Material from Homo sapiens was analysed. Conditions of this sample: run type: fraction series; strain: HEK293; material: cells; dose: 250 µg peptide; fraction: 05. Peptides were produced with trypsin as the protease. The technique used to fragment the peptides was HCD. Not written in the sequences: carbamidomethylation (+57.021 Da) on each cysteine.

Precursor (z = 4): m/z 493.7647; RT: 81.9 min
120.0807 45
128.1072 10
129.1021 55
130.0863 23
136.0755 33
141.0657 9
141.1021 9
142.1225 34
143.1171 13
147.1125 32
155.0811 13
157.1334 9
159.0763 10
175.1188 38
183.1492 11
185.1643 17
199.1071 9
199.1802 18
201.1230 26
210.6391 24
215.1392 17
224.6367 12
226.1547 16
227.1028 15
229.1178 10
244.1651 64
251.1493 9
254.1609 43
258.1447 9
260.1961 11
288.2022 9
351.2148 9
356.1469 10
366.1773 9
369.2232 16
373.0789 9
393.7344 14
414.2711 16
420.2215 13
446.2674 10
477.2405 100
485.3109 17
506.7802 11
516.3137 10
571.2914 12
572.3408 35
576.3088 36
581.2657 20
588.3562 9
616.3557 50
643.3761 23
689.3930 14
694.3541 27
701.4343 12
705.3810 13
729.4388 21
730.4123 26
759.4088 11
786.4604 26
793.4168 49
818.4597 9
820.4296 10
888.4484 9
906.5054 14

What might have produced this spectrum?
PRPPPALGPEETSASAGLPK (high, 99%)

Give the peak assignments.
147.1125,y1+
244.1651,y2+
414.2711,y4+
485.3109,y5+
572.3408,y6+
643.3761,y7+
730.4123,y8+
254.1609,b2+
351.2148,b3+
224.6367,b4++
616.3557,b6+
729.4388,b7+
786.4604,b8+
393.7344,b8++
506.7802,b10++
129.1021,y1-H2O+
130.0863,y1-NH3+
226.1547,y2-H2O+
356.1469,int(PEE)

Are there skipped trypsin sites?
Missed sites: 0.

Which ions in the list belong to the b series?
b2, b3, b4, b6, b7, b8 and b10.

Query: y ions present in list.
y1, y2, y4, y5, y6, y7 and y8.